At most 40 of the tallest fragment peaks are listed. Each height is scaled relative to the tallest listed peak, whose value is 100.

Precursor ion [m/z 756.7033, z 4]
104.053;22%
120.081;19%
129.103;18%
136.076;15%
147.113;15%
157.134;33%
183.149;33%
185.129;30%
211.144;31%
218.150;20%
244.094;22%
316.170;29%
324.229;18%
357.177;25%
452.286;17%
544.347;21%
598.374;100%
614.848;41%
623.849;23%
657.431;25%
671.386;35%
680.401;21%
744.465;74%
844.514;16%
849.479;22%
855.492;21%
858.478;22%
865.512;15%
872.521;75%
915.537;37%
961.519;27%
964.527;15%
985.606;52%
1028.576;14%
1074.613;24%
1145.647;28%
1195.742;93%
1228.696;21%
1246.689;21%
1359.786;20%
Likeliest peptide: ALMIFTRQLATLIDAGLPLLQSLNVLAK
Confidence: 0.99
PTMs: none
Formula: C139H239N35O37S
Intensity explained: 91%
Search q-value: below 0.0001
Protein: Type II secretion system protein (Amuc_1584, B2ULL7)
Protein positions: 78-105
Taxon: Akkermansia muciniphila
Precursor neutral mass: 3022.784 Da
Order taken from the database: A1-L2, I4-Q8, I13-G16, P18-L19, N24-L26
Matched peaks: 104.05 = Imm-M, 120.08 = Imm-F, 129.10 = y(1)-H2O, 147.11 = y(1), 157.13 = a(2), 183.15 = internal-LP-CO, 185.13 = b(2), 211.14 = internal-LP, 218.15 = y(2), 244.09 = internal-DAG, 316.17 = b(3), 324.23 = internal-LPL, 357.18 = internal-IDAG, 452.29 = internal-PLLQ, 544.35 = y(5), 598.37 = y(11)++, 614.85 = b(11)-H2O++, 623.85 = b(11)++, 657.43 = y(6), 671.39 = b(12)-H2O++, 680.40 = b(12)++, 744.47 = y(7), 849.48 = b(16)-H2O++, 855.49 = y(8)-NH3, 858.48 = b(16)++, 872.52 = y(8), 961.52 = b(8), 985.61 = y(9), 1074.61 = b(9), 1145.65 = b(10), 1195.74 = y(11), 1228.70 = b(11)-H2O, 1246.69 = b(11), 1359.79 = b(12)

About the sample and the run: The origin of the sample is Akkermansia muciniphila ATCC BAA-835. Recorded for this sample: strain: MucT (ATCC BAA-835); material: cells; medium: basal medium; treatment: vehicle control; time: 12 h. The digestion used trypsin. Spectra were acquired by HCD fragmentation; the instrument was Orbitrap Exploris 480.